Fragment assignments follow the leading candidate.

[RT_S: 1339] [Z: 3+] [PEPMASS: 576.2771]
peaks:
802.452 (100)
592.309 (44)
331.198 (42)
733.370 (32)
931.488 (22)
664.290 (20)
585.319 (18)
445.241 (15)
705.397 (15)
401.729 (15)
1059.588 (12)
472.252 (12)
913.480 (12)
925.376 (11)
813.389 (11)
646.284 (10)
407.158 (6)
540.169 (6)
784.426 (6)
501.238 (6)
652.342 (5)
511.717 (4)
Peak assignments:
| m/z | ion |
|---|---|
| 331.20 | y3 +PSK |
| 445.24 | y4 +N |
| 592.31 | y5 +F |
| 705.40 | y6 +I |
| 802.45 | y7 +P |
| 401.73 | y7^2+ |
| 931.49 | y8 +E |
| 1059.59 | y9 +K |
| 733.37 | y12^2+ +YDQ |
| 813.39 | y13^2+ +C[+57.0215] |
| 540.17 | b4 |
| 925.38 | b7 +QKE |
| 511.72 | b8^2+ +P |
| 784.43 | y7-18 |
| 913.48 | y8-18 |
| 585.32 | y10-18^2+ |
| 407.16 | int. YDQ |
Call: TC[+57.0215]YDQKEPIFNPSK
Assignment confidence: 0.99
Mods: carbamidomethylation on C2 | Elemental formula: C76H115N19O25S | Monoisotopic mass: 1725.8032 Da | Share of listed intensity explained: 88% | Order taken from the database: Y3-D4, P12-K14

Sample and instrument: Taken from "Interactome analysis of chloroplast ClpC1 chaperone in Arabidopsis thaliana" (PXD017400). Sampled organism(s): Arabidopsis thaliana. Experimental condition: material: rosette leaf, StrepTactin affinity eluate. Enzyme: trypsin. Mass spectrometer: Q Exactive.